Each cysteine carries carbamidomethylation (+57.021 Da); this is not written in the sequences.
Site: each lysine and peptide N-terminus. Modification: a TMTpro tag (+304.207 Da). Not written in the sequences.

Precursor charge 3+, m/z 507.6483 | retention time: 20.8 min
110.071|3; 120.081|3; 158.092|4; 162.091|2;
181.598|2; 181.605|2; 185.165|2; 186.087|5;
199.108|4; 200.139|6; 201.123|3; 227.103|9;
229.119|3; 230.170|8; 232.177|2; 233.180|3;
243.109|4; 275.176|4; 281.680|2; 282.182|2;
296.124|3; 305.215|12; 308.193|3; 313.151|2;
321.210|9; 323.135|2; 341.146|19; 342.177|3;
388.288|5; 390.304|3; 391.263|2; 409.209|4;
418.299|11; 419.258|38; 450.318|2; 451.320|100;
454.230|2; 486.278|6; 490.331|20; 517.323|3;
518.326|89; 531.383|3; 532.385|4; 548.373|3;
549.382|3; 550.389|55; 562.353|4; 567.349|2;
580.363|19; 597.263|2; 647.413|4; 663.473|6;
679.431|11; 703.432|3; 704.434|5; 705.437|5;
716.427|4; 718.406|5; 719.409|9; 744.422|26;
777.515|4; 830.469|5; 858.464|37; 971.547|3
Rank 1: NVPENLVK (confidence 0.99)
Calculated mass: 1519.9219 Da | Precursor error: +0.8 ppm | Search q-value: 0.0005 | Protein: Aminoacyl tRNA synthase complex-interacting multifunctional protein 2 (Aimp2, Q8R010) | Residues: 160-167 | Measured neutral mass: 1519.923 Da | Order not shown by the fragments: P3-E4
Assignments: int PE-CO 199.108; int PE 227.103; cleaved tag 305.215; int PEN-H2O 323.135; int PEN 341.146; a1 391.263; b1 419.258; y1 451.320; int PENL 454.230; a2 490.331; b2 518.326; y2 550.389; y3 663.473; a4 716.427; b4 744.422; y4 777.515; a5 830.469; b5 858.464; b6 971.547

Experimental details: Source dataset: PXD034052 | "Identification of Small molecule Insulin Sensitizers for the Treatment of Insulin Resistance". The sample was prepared from Mus musculus. Reduction, alkylation, SP3 cleanup, trypsin/Lys-C digestion, TMTpro-16plex labelling, pooling, basic pH reverse-phase fractionation (24 fractions, 12 analysed), stage-tip desalting, LC-MS/MS on Orbitrap Eclipse. Recorded for this sample: multiplex: pooled TMTpro-16plex channels of mixed experimental conditions. Protease used: trypsin. Mass spectrometer: Orbitrap Eclipse. Fragmentation method: HCD.